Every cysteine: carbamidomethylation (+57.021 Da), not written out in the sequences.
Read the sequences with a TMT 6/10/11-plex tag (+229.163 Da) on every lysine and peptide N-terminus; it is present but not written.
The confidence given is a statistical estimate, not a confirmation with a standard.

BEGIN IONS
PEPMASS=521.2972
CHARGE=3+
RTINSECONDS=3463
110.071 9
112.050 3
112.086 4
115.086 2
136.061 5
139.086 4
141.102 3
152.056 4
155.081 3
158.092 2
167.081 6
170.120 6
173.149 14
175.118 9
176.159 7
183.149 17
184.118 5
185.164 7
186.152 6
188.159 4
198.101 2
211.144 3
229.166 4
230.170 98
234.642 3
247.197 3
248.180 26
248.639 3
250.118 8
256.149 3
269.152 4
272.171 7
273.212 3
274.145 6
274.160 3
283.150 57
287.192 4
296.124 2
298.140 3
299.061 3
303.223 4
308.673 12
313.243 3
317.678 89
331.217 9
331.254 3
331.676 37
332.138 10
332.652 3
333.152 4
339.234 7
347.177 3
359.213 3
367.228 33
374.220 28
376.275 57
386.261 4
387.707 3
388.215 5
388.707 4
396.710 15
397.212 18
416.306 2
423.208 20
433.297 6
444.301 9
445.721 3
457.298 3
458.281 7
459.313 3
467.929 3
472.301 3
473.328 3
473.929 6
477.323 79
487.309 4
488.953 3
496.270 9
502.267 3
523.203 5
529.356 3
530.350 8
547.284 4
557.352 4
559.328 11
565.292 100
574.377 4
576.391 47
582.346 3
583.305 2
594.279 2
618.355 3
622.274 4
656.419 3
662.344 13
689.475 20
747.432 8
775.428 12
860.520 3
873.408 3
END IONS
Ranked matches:
1) HES[Phospho]PLLVTK (99%)
Molecular formula: C62[13C]8H119N14[15N]2O21P | Precursor error: +1.0 ppm | Intensity explained: 55% | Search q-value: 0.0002 | From protein: Run domain Beclin-1-interacting and cysteine-rich domain-containing protein (RUBCN, Q92622) | Residues: 195-203 | Protein's organism: Homo sapiens | Precursor neutral mass: 1560.870 Da | Order not fixed by the main ion series: P4-L5
Matched peaks:
* 110.071 = imm. H
* 183.149 = internal-PL-28
* 184.118 = b1^2
* 211.144 = internal-PL
* 230.170 = whole tag
* 248.639 = b2^2
* 283.150 = b3-98^2
* 331.676 = b4-98^2
* 332.138 = b3^2
* 339.234 = a1
* 367.228 = b1
* 376.275 = y1
* 388.215 = b5-98^2
* 459.313 = y2-18
* 477.323 = y2
* 496.270 = b2
* 565.292 = b3-98
* 576.391 = y3
* 662.344 = b4-98
* 689.475 = y4
* 775.428 = b5-98
* 873.408 = b5

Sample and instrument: The origin of the sample is Homo sapiens. The peptides come from proteins digested with trypsin. Tandem mass spectra were obtained on Q Exactive.